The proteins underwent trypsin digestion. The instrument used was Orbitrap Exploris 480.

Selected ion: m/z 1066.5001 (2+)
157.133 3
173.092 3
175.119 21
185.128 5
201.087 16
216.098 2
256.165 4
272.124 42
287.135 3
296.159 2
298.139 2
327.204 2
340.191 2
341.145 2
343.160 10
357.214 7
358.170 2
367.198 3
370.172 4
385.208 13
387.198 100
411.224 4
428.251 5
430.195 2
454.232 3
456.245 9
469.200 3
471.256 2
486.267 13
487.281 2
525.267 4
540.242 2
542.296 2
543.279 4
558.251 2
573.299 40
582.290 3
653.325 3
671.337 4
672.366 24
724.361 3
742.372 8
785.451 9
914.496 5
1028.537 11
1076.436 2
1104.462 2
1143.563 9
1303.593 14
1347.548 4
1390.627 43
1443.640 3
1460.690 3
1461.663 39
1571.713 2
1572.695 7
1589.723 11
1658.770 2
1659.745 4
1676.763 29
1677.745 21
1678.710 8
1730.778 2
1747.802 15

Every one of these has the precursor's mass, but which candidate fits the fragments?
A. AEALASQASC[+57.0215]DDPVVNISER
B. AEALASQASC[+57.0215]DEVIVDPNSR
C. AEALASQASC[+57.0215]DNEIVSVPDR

Result: C, AEALASQASC[+57.0215]DNEIVSVPDR. The matched b and y ions number 17 for A, 18 for B and 24 for C.

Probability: 99%
Peak assignments: 175.119: y1+ | 387.198: y3+ | 486.267: y4+ | 573.299: y5+ | 672.366: y6+ | 785.451: y7+ | 914.496: y8+ | 1028.537: y9+ | 1143.563: y10+ | 1303.593: y11+ | 1390.627: y12+ | 1461.663: y13+ | 1589.723: y14+ | 1676.763: y15+ | 1747.802: y16+ | 201.087: b2+ | 272.124: b3+ | 385.208: b4+ | 456.245: b5+ | 543.279: b6+ | 671.337: b7+ | 742.372: b8+ | 1104.462: b11+ | 1347.548: b13+ | 370.172: y3-NH3+ | 1443.640: y13-H2O+ | 1571.713: y14-H2O+ | 1572.695: y14-NH3+ | 1730.778: y16-NH3+ | 367.198: b4-H2O+ | 525.267: b6-H2O+ | 653.325: b7-H2O+ | 724.361: b8-H2O+ | 173.092: a2+ | 357.214: a4+ | 428.251: a5+ | 157.133: internal AL-CO | 185.128: internal AL | 216.098: internal SQ | 256.165: internal ALA | 287.135: internal ASQ | 358.170: internal ASQA